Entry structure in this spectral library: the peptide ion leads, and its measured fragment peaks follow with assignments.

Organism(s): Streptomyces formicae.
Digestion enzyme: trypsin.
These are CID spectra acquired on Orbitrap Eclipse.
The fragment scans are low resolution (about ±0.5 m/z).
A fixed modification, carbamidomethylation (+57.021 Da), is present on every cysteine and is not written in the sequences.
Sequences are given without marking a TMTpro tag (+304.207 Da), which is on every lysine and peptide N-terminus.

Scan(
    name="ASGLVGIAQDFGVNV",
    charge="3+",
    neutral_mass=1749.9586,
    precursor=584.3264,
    mass=[232.1, 366.7, 388.2, 395.3, 404.3, 451.8, 452.3, 487.0, 487.4, 487.9, 507.2, 507.6, 535.3, 545.7, 566.3, 608.9, 633.4, 650.3, 682.4, 682.9, 710.9, 711.4, 732.5, 733.4, 746.4, 760.4, 761.0, 778.4, 779.4, 788.4, 789.5, 790.5, 817.4, 817.9, 832.4, 849.4, 850.5, 902.5, 903.5, 1019.5],
    y=[270, 153, 85, 295, 88, 831, 198, 75, 791, 221, 142, 94, 120, 83, 105, 110, 245, 138, 298, 150, 476, 220, 362, 129, 67, 999, 799, 364, 109, 67, 364, 83, 108, 161, 71, 320, 116, 278, 99, 82],
    assignment=["y2", "b5++", "y4", "b6++", "", "b7++", "", "", "b8++", "", "", "", "y5", "", "", "b10++", "b4", "y6", "b11++", "", "b12++", "", "b5", "b5 M+1", "", "b13++", "", "y7", "y7 M+1", "", "b6", "b6 M+1", "", "b14++", "y8-NH3", "y8", "y8 M+1", "b7", "b7 M+1", "y10"]
)
Estimated probability: 0.99